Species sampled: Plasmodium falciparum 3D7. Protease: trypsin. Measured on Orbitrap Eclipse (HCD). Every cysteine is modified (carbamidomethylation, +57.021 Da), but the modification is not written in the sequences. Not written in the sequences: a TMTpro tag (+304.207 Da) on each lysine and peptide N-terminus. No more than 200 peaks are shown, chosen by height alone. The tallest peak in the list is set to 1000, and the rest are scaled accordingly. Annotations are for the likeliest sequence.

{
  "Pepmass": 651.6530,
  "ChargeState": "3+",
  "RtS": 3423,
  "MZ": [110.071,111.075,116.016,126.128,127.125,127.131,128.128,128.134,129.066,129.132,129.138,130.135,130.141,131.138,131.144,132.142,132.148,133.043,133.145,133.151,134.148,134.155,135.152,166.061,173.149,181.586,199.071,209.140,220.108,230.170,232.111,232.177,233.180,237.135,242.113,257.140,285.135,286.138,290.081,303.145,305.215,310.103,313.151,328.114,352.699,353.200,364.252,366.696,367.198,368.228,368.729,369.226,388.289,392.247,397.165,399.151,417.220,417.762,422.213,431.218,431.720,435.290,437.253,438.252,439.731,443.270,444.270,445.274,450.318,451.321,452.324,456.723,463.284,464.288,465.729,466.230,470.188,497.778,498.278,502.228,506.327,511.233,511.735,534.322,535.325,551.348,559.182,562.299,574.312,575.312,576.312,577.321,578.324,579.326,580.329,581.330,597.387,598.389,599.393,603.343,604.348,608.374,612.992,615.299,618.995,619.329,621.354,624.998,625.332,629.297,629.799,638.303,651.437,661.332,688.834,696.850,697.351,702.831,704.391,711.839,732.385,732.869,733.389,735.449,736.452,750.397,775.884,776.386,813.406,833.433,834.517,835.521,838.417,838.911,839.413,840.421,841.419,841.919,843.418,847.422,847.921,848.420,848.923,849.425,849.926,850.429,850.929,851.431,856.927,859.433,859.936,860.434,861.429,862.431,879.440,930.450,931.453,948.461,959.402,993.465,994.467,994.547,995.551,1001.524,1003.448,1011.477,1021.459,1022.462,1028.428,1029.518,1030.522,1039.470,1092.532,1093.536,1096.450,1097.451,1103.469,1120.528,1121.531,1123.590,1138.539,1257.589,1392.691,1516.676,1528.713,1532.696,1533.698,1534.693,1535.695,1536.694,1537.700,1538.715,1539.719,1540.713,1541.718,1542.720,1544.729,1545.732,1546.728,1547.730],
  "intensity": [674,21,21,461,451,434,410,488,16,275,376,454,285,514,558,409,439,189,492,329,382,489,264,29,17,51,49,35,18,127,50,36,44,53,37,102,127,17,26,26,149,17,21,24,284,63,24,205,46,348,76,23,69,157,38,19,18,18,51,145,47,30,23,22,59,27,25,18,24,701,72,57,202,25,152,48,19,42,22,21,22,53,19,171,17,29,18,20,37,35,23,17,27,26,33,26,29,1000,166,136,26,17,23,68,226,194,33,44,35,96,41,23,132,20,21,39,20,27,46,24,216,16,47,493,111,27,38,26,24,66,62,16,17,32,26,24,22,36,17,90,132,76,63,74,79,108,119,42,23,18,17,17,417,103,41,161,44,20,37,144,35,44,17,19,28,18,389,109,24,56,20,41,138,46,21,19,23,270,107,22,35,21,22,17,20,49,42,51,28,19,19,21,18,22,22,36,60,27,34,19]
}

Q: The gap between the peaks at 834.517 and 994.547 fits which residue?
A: The separation is 160.030, consistent with cysteine (C) with carbamidomethylation at residue mass 160.031.

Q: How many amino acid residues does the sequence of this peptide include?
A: A total of 11 residues.

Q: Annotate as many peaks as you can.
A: 451.321 y1, 598.389 y2, 735.449 y3, 368.228 y3^2, 834.517 y4, 417.762 y4^2, 994.547 y5, 497.778 y5^2, 1123.590 y6, 562.299 y6^2, 392.247 b1, 463.284 b2, 534.322 b3, 959.402 b6, 661.332 y8-98^2, 1392.691 y9-98, 696.850 y9-98^2, 603.343 b4-98, 732.385 b5-98, 861.429 b6-98, 1021.459 b7-98, 1120.528 b8-98, 1257.589 b9-98, 629.297 b9-98^2, 702.831 b10-98^2, 364.252 a1, 435.290 a2, 506.327 a3, 618.995 prec-98^3, 209.140 internal VH-28, 237.135 internal VH, 257.140 internal HF-28, 285.135 internal HF, 290.081 internal EC, 397.165 internal CVH, 110.071 Imm-H, 133.043 Imm-C(cam), 305.215 intact tag, 126.128 reporter ion, 127.125 reporter ion, 127.131 reporter ion, 128.128 reporter ion, 128.134 reporter ion, 129.132 reporter ion, 129.138 reporter ion, 130.135 reporter ion, 130.141 reporter ion, 131.138 reporter ion, 131.144 reporter ion, 132.142 reporter ion, 132.148 reporter ion, 133.145 reporter ion, 133.151 reporter ion, 134.148 reporter ion, 134.155 reporter ion, 135.152 reporter ion, 111.075 Imm-H M+1, 286.138 internal HF M+1, 368.729 y3^2 M+1, 452.324 y1 M+1, 464.288 b2 M+1, 498.278 y5^2 M+1, 535.325 b3 M+1, 599.393 y2 M+1, 604.348 b4-98 M+1, 619.329 prec-98^3 M+1, 629.799 b9-98^2 M+1, 697.351 y9-98^2 M+1, 733.389 b5-98 M+1, 736.452 y3 M+1, 835.521 y4 M+1, 862.431 b6-98 M+1, 995.551 y5 M+1, 1022.462 b7-98 M+1, 1121.531 b8-98 M+1

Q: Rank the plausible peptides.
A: {"SAAS(+79.97)EECVHFK": "99%"}

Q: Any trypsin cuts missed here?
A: Missed sites: 0.

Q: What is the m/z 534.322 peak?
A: Assignment for m/z 534.322: b3, i.e. the first 3 residues (SAA), charge 1+.

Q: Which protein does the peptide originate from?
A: Endoplasmic reticulum transmembrane protein (PF3D7_1429600, Q8ILG8), residues 190 to 200.